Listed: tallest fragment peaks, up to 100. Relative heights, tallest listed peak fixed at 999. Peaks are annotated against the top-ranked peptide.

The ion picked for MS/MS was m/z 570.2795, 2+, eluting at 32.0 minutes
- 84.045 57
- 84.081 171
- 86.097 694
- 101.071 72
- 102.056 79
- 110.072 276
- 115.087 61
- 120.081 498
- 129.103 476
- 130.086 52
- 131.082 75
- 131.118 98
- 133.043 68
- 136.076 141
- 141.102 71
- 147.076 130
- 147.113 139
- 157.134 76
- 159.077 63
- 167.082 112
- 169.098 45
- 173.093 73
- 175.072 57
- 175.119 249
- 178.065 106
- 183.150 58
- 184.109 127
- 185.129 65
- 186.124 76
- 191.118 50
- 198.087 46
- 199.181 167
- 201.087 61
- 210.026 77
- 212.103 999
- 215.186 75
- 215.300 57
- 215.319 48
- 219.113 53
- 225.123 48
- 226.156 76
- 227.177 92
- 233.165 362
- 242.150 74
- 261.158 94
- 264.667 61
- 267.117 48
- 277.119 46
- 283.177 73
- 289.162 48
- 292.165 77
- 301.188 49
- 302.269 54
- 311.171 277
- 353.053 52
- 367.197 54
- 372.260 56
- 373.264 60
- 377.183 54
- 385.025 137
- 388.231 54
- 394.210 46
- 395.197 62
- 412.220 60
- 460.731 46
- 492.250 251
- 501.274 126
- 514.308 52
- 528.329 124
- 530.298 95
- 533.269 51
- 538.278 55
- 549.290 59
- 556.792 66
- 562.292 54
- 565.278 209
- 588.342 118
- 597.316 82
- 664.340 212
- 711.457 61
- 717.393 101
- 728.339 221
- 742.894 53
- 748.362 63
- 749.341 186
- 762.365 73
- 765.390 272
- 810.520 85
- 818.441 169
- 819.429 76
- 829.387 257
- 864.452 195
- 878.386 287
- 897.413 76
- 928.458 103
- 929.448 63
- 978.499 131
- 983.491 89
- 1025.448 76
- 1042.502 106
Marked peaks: y1+ at 175.119; y5+ at 565.278; y6+ at 728.339; y7+ at 829.387; y8+ at 928.458; y9+ at 1042.502; b2+ at 212.103; b3+ at 311.171; b4+ at 412.220; y6-CH4SO+ at 664.340; y7-CH4SO+ at 765.390; y9-CH4SO+ at 978.499; b4-H2O+ at 394.210; b4-NH3+ at 395.197; a2+ at 184.109; a3+ at 283.177; precursor-CH4SO++ at 538.278; imm Y at 136.076
Possible peptides:
1. PNVTYGSVM(ox)R | 99%
Modified residues: oxidation on M9; Cleavages seen: 6 of 9; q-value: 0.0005; Observed mass: 1138.544 Da; Residues the ladder does not order: G6-M9

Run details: In terms of species, the sample is from Ectocarpus siliculosus. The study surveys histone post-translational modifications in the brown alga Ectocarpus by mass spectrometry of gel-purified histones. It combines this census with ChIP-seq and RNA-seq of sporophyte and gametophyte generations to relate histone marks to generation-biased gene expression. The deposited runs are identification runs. Proteolysis was carried out with trypsin. Setup: Q Exactive HF-X, HCD.